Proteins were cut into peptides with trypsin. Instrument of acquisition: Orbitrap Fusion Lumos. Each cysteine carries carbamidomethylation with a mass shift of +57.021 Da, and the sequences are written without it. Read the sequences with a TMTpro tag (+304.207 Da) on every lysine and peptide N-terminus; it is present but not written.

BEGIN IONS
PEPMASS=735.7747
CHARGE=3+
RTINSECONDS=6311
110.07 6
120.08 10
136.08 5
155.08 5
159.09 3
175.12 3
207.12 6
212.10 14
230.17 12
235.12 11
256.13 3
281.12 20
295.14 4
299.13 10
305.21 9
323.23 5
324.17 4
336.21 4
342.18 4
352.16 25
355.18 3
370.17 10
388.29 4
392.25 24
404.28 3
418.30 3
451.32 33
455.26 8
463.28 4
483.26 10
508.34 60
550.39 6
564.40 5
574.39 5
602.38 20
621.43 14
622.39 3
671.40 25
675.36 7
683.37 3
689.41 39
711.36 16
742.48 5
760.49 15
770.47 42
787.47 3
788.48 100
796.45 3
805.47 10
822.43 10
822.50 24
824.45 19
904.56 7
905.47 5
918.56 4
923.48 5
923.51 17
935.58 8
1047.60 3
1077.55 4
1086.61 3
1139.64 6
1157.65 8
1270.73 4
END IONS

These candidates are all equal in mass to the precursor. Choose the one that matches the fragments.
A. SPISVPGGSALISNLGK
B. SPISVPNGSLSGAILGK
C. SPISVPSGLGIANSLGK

SPISVPGGSALISNLGK, candidate A.

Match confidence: 99%
Peaks accounted for: b5+ at 788.48 | y2+ at 508.34 | b5-H2O+ at 770.47 | b4+ at 689.41 | y1+ at 451.32 | b4-H2O+ at 671.40 | y5+ at 822.50 | b1+ at 392.25 | b3+ at 602.38 | a5+ at 760.49 | y3+ at 621.43 | internal PGG at 212.10 | internal PGGSA at 370.17 | y5-NH3+ at 805.47 | internal PGGSAL at 483.26 | internal PGGS at 299.13 | intact tag at 305.21 | b10+ at 1157.65 | y6+ at 935.58 | b10-H2O+ at 1139.64 | internal PG at 155.08 | a3+ at 574.39 | b11+ at 1270.73 | y6-NH3+ at 918.56 | b9+ at 1086.61
Likely interfering peptide: YGGELVPHFPAWVK (3+, m/z 736.75): y2+ at 550.39 | b4+ at 711.36 | b5+ at 824.45 | y5+ at 904.56 | b6+ at 923.51